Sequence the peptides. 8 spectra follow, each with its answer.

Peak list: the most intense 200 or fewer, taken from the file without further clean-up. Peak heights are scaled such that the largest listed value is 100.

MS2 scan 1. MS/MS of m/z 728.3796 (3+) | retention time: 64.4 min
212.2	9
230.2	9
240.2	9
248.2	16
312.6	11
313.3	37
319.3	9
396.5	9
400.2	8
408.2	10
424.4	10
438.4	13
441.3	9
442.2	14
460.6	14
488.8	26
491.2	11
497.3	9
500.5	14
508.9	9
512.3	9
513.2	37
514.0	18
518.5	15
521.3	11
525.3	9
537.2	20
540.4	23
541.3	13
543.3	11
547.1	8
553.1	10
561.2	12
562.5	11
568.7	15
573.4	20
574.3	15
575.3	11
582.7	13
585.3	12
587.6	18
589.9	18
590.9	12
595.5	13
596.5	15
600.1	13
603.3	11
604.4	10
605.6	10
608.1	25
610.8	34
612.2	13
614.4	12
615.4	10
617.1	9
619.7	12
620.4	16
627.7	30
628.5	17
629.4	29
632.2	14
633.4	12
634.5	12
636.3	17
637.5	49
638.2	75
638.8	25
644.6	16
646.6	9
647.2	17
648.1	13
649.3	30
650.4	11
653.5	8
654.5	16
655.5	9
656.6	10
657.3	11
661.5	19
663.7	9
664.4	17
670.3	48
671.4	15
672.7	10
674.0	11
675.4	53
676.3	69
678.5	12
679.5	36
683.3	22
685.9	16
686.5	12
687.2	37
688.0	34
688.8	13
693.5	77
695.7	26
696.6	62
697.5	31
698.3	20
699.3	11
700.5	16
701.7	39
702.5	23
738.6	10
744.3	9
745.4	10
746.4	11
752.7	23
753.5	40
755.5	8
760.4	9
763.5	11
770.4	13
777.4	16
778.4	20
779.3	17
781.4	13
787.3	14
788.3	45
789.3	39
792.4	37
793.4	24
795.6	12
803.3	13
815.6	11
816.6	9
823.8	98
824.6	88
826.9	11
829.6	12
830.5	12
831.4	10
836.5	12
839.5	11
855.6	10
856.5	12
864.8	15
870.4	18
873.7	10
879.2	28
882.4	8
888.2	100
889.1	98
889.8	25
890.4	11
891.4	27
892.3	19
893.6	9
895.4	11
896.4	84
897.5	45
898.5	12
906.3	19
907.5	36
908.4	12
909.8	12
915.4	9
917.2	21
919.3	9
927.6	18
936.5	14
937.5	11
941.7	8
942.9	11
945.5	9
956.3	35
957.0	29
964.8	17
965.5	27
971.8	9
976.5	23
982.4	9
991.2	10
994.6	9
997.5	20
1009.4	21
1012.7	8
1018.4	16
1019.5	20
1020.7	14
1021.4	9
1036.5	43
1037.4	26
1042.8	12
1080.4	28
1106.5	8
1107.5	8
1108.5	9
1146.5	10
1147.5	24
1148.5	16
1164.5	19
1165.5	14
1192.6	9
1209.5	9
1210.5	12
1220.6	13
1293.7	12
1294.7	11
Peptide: AAEK[Label:13C(6)15N(2)]EAALVQQEEEK[Label:13C(6)15N(2)]AEQR[Label:13C(6)15N(4)]
Certainty: very high, 99%
Peak labels:
313.3: y2
408.2: b4
442.2: y3
513.2: y4
537.2: b5
649.3: y5
650.4: y5 M+1
696.6: y11²⁺
778.4: y6
788.3: y13²⁺
792.4: b8
793.4: b8 M+1
823.8: y14²⁺
891.4: b9
892.3: b9 M+1
907.5: y7
908.4: y7 M+1
956.3: y16²⁺
1019.5: b10
1020.7: b10 M+1
1036.5: y8
1037.4: y8 M+1
1147.5: b11 or y9-NH3
1164.5: y9
1165.5: y9 M+1

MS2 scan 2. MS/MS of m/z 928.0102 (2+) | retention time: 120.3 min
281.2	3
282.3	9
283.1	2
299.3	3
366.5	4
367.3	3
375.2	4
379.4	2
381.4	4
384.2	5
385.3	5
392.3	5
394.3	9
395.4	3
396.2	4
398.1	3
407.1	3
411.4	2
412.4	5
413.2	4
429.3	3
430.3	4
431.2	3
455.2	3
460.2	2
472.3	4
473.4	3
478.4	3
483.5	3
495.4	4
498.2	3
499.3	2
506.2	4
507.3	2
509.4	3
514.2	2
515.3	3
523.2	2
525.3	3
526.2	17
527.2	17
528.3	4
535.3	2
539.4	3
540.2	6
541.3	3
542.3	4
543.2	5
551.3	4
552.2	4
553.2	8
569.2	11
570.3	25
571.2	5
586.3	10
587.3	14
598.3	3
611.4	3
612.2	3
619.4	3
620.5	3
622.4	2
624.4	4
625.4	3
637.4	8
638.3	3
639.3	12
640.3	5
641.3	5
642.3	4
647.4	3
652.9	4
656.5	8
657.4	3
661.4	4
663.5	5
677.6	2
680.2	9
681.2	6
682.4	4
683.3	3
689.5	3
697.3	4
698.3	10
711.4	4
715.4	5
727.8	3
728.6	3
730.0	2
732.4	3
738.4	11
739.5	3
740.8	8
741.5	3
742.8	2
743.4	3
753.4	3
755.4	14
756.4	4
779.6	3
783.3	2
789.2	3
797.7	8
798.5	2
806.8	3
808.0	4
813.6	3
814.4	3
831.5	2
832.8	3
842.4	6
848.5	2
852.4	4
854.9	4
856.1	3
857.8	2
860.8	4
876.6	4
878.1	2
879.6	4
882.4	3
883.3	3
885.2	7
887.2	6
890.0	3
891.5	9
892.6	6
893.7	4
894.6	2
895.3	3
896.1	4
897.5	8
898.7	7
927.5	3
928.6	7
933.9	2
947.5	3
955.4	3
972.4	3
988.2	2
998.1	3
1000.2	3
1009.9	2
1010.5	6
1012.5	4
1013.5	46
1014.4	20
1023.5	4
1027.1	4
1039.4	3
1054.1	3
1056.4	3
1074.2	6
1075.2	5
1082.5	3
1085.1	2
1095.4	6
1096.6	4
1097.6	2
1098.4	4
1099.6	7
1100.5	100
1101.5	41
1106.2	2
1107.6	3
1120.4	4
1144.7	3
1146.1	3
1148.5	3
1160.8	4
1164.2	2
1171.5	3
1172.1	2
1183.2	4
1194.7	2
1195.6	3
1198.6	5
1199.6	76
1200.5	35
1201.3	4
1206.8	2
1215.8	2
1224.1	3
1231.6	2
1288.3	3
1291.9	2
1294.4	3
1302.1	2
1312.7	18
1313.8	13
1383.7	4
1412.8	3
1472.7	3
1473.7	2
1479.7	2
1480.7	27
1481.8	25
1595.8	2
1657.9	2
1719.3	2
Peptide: FINPAIVSPYEAGILDK[Label:13C(6)15N(2)]
Certainty: very high, 99%
Peak labels:
375.2: b3
455.2: b4-NH3
525.3: b5-H2O
526.2: b5-NH3
543.2: b5
553.2: y5
639.3: b6-NH3
640.3: b6-NH3 M+1
738.4: b7-NH3
739.5: b7-NH3 M+1
753.4: y7
755.4: b7
756.4: b7 M+1
842.4: b8
1013.5: y9
1014.4: y9 M+1
1082.5: y10-H2O
1100.5: y10
1101.5: y10 M+1
1199.6: y11
1200.5: y11 M+1
1231.6: b11
1312.7: y12
1313.8: y12 M+1
1383.7: y13
1472.7: b14
1473.7: b14 M+1
1480.7: y14
1481.8: y14 M+1

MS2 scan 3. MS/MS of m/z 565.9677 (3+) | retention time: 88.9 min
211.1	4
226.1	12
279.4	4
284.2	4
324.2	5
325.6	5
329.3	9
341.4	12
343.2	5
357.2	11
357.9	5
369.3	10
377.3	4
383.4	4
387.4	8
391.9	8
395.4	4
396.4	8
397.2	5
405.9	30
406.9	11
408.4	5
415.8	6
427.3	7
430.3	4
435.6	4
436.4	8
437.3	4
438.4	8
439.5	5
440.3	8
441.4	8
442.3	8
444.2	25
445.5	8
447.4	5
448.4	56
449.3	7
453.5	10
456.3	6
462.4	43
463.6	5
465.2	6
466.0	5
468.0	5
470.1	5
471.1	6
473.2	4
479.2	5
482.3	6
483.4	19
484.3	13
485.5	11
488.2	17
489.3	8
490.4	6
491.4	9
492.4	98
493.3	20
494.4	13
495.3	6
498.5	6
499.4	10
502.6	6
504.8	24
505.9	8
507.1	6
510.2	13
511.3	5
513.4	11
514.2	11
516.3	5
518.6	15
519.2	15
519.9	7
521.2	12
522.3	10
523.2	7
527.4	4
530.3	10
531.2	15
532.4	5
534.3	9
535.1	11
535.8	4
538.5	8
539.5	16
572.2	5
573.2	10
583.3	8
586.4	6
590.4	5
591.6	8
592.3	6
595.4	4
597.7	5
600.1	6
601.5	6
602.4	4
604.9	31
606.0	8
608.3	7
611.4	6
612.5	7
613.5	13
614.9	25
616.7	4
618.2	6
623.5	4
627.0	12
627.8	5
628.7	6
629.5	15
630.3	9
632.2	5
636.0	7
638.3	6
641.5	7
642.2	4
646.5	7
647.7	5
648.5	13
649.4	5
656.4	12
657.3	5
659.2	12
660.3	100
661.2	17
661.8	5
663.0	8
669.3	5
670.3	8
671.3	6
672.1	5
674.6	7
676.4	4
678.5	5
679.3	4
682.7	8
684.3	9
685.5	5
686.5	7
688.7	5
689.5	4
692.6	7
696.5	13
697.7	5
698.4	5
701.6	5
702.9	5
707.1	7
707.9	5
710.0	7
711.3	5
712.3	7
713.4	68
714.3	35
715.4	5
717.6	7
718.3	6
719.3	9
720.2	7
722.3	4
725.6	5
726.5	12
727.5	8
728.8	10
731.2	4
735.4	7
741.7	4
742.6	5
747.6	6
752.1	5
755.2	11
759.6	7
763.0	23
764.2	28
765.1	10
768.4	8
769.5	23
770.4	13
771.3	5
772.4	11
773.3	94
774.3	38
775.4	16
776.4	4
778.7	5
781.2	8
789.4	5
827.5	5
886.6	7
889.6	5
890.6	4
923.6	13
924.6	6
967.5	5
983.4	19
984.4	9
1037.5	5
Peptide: FK[Label:13C(6)15N(2)]GFPQPILSEDGSR[Label:13C(6)15N(4)]
Certainty: very high, 98%
Peak labels:
284.2: b2
357.2: b6²⁺
405.9: b7²⁺
444.2: y4
462.4: b8²⁺
488.2: b4
492.4: y9²⁺
573.2: y5
604.9: y11²⁺
627.0: b11²⁺
660.3: y6
661.2: y6 M+1
684.3: b12²⁺
713.4: b6
714.3: b6 M+1
773.3: y7
774.3: y7 M+1
983.4: y9
984.4: y9 M+1

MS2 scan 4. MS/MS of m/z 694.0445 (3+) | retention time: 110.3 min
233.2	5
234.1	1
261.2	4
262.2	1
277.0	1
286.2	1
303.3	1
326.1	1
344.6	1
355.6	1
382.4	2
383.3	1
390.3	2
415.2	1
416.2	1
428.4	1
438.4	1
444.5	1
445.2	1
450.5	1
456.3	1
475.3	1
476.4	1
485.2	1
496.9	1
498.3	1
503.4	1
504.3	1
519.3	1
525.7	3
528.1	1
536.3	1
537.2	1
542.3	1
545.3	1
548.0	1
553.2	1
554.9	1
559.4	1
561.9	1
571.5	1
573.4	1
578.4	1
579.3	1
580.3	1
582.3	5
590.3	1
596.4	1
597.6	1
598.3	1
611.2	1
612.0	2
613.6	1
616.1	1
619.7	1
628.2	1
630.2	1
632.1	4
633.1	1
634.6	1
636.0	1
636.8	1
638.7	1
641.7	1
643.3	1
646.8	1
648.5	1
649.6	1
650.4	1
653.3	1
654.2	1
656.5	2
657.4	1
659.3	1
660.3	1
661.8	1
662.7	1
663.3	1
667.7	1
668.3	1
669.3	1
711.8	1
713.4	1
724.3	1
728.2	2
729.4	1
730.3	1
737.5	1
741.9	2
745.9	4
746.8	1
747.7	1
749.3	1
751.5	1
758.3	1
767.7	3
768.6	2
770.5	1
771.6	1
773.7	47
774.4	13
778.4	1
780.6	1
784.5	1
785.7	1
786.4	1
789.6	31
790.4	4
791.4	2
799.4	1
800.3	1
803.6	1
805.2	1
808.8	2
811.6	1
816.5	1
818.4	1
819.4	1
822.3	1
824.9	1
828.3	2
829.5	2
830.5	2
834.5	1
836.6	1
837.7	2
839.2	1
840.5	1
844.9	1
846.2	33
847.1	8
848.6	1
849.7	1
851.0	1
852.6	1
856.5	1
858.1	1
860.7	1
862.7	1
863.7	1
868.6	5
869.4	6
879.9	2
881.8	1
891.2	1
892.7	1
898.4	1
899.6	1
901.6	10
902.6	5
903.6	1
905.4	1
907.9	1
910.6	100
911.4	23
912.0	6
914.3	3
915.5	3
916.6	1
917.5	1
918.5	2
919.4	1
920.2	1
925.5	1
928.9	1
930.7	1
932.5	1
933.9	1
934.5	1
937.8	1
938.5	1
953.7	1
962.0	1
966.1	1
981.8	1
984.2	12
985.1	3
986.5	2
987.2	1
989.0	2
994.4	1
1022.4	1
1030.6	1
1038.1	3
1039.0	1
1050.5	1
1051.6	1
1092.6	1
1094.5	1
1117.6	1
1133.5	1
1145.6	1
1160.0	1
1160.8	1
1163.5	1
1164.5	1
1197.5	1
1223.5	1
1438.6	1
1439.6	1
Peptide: LFEISDIVIK[Label:13C(6)15N(2)]DSNTDVGAK[Label:13C(6)15N(2)]
Certainty: very high, 99%
Peak labels:
233.2: a2
261.2: b2
382.4: y4
383.3: y4 M+1
390.3: b3
525.7: y10²⁺
582.3: y11²⁺
632.1: y12²⁺
745.9: y14²⁺
789.6: y15²⁺
846.2: y16²⁺
901.6: y17-H2O²⁺
910.6: y17²⁺
914.3: y9
984.2: y18²⁺

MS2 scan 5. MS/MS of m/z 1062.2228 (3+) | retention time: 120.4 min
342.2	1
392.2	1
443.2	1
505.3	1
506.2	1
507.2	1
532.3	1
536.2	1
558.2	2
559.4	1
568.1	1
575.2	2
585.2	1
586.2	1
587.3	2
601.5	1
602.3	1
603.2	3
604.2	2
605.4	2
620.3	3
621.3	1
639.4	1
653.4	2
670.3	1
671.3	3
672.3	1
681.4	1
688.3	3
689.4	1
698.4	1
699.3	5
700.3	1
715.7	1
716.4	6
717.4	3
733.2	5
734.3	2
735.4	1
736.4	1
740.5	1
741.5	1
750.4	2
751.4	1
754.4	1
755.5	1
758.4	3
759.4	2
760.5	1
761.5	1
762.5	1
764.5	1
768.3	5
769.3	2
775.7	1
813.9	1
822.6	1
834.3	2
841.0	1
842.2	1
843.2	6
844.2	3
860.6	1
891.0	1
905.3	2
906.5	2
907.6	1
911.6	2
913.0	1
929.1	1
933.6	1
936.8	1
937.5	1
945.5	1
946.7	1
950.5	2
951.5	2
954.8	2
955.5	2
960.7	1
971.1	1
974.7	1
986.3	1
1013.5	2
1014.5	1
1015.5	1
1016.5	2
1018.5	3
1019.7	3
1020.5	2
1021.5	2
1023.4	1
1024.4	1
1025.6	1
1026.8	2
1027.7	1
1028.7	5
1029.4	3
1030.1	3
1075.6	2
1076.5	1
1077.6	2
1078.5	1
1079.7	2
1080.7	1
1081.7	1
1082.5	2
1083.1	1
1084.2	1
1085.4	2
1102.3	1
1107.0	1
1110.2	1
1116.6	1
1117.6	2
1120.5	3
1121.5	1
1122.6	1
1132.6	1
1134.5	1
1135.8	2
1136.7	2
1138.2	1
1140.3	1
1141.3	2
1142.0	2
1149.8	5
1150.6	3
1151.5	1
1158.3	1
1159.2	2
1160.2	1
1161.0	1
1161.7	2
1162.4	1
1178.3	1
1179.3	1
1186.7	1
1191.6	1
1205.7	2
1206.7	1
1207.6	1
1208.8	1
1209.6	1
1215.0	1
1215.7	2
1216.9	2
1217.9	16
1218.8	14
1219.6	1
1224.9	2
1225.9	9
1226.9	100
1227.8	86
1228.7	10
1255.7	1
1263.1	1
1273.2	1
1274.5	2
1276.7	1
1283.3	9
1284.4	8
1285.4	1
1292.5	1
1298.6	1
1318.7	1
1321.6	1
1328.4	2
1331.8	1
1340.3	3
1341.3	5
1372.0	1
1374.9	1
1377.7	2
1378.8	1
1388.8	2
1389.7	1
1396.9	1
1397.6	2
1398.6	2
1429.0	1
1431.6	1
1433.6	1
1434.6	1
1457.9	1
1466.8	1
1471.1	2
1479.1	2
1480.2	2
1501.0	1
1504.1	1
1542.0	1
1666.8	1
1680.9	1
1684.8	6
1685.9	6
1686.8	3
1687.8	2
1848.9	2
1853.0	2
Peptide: LDYNNIPTVVFSHPPIGTVGLTEDEAIHK[Label:13C(6)15N(2)]
Certainty: very high, 99%
Peak labels:
603.2: b5-NH3
620.3: b5
621.3: b5 M+1
716.4: b6-NH3
717.4: b6-NH3 M+1
733.2: b6
734.3: b6 M+1
911.6: y17²⁺
950.5: y8
951.5: y8 M+1
1028.7: y19²⁺
1120.5: y10
1121.5: y10 M+1
1217.9: y23-H2O²⁺ or y23-NH3²⁺
1226.9: y23²⁺
1283.3: y24²⁺
1340.3: y25²⁺
1684.8: y16
1685.9: y16 M+1

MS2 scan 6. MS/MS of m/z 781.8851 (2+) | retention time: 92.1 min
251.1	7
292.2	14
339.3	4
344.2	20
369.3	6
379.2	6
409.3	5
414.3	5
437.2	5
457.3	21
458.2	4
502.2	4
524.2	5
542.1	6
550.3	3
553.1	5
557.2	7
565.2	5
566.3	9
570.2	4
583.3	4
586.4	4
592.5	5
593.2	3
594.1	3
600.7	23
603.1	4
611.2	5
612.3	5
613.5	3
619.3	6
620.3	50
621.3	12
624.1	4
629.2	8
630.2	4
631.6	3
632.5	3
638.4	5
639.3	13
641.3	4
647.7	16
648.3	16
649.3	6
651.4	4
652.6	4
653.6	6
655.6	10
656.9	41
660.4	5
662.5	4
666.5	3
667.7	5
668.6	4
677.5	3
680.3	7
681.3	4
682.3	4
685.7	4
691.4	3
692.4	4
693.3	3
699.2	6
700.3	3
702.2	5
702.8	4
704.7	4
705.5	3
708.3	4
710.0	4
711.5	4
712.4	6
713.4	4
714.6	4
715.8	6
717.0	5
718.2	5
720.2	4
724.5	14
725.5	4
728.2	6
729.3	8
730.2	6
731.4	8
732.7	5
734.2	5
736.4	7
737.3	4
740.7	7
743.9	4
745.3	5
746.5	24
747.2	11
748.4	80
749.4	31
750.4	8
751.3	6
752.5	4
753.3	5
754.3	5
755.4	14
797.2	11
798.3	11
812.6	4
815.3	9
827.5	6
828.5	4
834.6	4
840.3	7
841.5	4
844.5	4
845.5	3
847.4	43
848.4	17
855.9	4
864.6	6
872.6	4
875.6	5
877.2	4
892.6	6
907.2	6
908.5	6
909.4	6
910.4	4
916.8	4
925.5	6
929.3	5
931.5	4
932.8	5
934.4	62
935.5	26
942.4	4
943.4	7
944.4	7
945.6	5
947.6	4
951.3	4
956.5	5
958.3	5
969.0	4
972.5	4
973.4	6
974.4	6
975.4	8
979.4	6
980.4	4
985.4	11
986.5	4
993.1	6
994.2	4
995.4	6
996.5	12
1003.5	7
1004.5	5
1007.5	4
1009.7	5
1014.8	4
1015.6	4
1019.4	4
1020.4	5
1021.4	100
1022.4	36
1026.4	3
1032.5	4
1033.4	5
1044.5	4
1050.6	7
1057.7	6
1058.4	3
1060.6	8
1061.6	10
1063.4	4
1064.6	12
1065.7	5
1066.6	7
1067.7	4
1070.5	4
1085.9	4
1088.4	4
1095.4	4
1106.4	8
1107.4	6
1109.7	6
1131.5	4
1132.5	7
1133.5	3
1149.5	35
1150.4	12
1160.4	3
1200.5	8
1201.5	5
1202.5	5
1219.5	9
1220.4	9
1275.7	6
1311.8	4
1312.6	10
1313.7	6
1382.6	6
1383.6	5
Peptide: SYYQSSVQYLYR[Label:13C(6)]
Certainty: very high, 99%
Peak labels:
251.1: b2
344.2: y2
457.3: y3
458.2: y3 M+1
542.1: b4
566.3: y9-H2O²⁺
611.2: b5-H2O
612.3: b5-NH3
620.3: y4
621.3: y4 M+1
629.2: b5
630.2: b5 M+1
656.9: y10²⁺
699.2: b6-NH3
700.3: b6-NH3 M+1
731.4: y5-NH3
748.4: y5
749.4: y5 M+1
797.2: b7-H2O
815.3: b7
847.4: y6
848.4: y6 M+1
934.4: y7
935.5: y7 M+1
943.4: b8
1003.5: y8-H2O
1021.4: y8
1022.4: y8 M+1
1088.4: b9-H2O
1106.4: b9
1107.4: b9 M+1
1149.5: y9
1150.4: y9 M+1
1219.5: b10
1220.4: b10 M+1
1312.6: y10
1313.7: y10 M+1
1382.6: b11
1383.6: b11 M+1

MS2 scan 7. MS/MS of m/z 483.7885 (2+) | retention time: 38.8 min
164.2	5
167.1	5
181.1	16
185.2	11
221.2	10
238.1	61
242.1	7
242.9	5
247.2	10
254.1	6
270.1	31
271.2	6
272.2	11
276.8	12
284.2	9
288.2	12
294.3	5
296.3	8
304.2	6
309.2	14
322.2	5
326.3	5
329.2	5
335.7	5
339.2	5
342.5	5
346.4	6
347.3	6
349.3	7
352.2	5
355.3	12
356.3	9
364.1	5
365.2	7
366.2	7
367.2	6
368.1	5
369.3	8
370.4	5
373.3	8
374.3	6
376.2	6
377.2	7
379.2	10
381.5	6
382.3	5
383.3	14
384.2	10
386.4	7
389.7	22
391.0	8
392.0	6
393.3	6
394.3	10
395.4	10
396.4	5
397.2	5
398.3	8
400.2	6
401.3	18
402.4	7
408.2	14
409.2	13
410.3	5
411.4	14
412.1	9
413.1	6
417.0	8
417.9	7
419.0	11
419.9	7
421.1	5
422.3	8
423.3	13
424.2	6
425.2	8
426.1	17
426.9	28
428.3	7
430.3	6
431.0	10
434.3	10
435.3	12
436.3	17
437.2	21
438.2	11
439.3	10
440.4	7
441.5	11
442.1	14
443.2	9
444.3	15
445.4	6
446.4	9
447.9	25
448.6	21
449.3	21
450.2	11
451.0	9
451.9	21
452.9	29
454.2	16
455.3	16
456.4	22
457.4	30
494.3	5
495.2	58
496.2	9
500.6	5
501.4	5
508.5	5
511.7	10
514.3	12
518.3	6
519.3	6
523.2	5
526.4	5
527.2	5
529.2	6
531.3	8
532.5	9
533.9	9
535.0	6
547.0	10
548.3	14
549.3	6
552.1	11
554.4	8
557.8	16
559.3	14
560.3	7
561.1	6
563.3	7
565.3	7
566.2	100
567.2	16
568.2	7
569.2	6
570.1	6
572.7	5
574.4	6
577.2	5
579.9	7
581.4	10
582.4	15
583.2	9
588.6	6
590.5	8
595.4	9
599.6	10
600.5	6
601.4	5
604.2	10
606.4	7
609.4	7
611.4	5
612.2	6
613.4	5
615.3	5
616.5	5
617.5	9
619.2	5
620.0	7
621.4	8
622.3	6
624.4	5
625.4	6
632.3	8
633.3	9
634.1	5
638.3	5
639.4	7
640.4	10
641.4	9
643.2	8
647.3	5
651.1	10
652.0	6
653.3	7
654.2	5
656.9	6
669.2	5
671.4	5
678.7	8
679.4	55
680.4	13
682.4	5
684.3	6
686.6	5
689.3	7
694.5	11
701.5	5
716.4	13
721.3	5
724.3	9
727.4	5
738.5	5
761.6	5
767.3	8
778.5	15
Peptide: STVLASVQR[Label:13C(6)]
Certainty: very high, 99%
Peak labels:
181.1: y1
270.1: b3-H2O
288.2: b3
309.2: y2
408.2: y3
454.2: b5-H2O
495.2: y4
496.2: y4 M+1
559.3: b6
566.2: y5
567.2: y5 M+1
640.4: b7-H2O
679.4: y6
680.4: y6 M+1
778.5: y7

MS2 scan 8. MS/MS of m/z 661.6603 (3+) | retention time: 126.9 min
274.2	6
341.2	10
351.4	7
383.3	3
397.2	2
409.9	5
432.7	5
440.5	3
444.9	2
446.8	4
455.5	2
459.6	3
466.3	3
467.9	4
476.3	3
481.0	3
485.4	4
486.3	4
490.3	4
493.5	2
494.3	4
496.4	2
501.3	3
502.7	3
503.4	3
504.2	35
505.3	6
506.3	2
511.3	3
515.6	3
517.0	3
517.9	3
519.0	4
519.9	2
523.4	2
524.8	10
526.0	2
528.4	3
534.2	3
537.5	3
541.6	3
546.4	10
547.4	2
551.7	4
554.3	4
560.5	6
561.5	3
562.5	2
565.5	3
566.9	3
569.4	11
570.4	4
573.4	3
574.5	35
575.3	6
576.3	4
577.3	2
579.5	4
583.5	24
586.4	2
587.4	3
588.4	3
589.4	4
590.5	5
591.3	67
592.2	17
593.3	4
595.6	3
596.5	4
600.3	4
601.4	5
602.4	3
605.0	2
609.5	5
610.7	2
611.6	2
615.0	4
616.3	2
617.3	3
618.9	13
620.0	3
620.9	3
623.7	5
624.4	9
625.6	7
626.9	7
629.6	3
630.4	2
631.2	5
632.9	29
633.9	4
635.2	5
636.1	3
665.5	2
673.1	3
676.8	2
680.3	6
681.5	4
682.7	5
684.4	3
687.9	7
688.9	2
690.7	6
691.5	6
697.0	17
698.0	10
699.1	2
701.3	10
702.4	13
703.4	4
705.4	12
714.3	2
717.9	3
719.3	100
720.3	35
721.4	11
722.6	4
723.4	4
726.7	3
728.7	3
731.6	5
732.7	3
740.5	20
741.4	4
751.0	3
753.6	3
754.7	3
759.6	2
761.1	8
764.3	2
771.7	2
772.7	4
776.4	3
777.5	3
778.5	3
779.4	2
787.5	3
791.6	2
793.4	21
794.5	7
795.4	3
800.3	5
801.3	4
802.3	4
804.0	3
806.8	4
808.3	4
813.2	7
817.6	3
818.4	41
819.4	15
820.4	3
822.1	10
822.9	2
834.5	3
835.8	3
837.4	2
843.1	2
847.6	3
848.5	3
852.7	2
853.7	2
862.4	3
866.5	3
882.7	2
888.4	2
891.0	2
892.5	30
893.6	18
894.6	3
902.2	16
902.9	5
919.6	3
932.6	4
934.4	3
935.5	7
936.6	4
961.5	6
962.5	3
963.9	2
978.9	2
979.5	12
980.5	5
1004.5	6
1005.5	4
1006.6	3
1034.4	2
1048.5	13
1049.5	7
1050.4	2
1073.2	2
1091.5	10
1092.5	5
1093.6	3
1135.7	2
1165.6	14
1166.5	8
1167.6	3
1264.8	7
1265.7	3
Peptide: TR[Label:13C(6)]DDWLVSWVQSYC[Carbamidomethyl]R[Label:13C(6)]
Certainty: very high, 99%
Peak labels:
341.2: y2
504.2: y3
505.3: y3 M+1
546.4: y8²⁺
574.5: b9-H2O²⁺
583.5: b9²⁺
591.3: y4
592.2: y4 M+1
632.9: b10²⁺
680.3: b5
697.0: b11²⁺
701.3: y5-H2O
702.4: y5-NH3
703.4: y5-NH3 M+1
719.3: y5
720.3: y5 M+1
740.5: b12²⁺
793.4: b6
794.5: b6 M+1
818.4: y6
819.4: y6 M+1
822.1: b13²⁺
892.5: b7
893.6: b7 M+1
902.2: b14²⁺
979.5: b8
980.5: b8 M+1
1004.5: y7
1005.5: y7 M+1
1091.5: y8
1092.5: y8 M+1
1165.6: b9
1166.5: b9 M+1
1264.8: b10
1265.7: b10 M+1

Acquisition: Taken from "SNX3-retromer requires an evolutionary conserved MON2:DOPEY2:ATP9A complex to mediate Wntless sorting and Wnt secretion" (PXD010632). Species sampled: Homo sapiens. Recorded for this sample: strain: RPE-1; material: cell lysate; extract: GFP nanotrap immunoprecipitation; silac channels: GFP (light), GFP-SNX3 (medium), GFP-SNX12 (heavy). The proteins were cleaved with trypsin. Acquisition: CID on LTQ Orbitrap Velos. Low-resolution MS/MS; allow 0.5 m/z on fragment masses.